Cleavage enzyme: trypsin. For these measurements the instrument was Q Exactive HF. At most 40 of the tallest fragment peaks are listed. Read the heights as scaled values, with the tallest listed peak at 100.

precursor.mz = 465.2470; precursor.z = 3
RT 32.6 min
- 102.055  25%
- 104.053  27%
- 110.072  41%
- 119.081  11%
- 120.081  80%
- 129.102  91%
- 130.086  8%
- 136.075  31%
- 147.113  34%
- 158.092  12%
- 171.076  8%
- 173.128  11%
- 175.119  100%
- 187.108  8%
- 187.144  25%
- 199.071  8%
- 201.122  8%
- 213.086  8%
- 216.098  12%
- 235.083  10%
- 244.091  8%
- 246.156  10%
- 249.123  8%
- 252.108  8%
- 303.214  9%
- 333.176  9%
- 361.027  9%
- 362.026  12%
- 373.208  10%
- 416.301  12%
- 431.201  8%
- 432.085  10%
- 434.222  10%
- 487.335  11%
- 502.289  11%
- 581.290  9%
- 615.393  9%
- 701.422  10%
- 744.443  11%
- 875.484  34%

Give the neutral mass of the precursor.
Taking the proton mass 1.00728 off the m/z and then multiplying by 3 gives 1392.719 Da.

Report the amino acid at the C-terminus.
R, arginine.

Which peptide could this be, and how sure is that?
NEFKMEQALKR
P(correct): 0.99
Next best: none

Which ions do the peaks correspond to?
102.055	imm E
104.053	imm M
120.081	imm F
158.092	y1-NH3
175.119	y1
216.098	a2
244.091	b2
303.214	y2
416.301	y3
487.335	y4
502.289	y8^2
615.393	y5
744.443	y6
875.484	y7

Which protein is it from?
Uncharacterized protein (DPMN_096588, A0A9D4LA09), residues 36 to 46.